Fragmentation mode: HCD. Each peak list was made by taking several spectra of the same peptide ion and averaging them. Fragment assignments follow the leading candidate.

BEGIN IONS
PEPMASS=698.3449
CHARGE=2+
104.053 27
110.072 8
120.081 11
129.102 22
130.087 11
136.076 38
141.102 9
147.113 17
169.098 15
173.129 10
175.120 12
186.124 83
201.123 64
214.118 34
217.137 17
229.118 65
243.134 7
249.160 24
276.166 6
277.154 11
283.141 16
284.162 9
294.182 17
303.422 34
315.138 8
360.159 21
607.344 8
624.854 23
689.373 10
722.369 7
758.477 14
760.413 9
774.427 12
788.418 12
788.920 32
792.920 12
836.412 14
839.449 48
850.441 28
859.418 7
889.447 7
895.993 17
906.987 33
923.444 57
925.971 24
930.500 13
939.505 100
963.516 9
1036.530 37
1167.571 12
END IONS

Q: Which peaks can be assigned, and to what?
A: 229.118 b2 | 201.123 a2 | 923.444 y8 | 1036.530 y9 | 104.053 imm M | 129.102 y1-H2O | 360.159 b3 | 147.113 y1 | 294.182 y2 | 836.412 y7 | 1167.571 y10 | 130.087 y1-NH3 | 277.154 y2-NH3 | 120.081 imm F | 607.344 y5 | 722.369 y6 | 276.166 y2-H2O

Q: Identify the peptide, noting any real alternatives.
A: DLMLSNDALEFK
Posterior probability: 99%

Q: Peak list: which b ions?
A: b2 and b3.